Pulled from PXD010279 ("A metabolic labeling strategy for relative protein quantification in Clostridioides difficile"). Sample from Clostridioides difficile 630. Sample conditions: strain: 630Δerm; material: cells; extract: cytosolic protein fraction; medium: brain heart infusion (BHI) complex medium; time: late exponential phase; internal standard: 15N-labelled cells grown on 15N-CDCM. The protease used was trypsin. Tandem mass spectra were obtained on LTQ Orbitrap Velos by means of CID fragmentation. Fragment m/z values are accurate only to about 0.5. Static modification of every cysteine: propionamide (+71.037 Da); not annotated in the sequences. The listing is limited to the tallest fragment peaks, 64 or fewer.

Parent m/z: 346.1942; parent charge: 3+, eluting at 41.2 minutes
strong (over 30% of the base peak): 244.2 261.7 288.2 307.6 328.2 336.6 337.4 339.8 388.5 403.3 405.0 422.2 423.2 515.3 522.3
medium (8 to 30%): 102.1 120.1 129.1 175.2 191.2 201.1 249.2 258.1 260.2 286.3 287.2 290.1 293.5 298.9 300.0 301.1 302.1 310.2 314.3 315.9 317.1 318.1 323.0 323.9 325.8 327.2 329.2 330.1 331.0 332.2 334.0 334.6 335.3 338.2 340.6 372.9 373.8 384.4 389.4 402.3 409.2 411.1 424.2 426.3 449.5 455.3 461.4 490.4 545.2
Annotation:
423.2,y3
522.3,y4
261.7,y4 2+
426.3,y7 2+
402.3,b4
515.3,b5
307.6,b6 2+
258.1,b5 2+ or y2-H2O
120.1,imm(F)
424.2,y3 iso1
Top hit: KGESIVFEK
Probability: 75%
Lower-ranked matches: anything else [25%]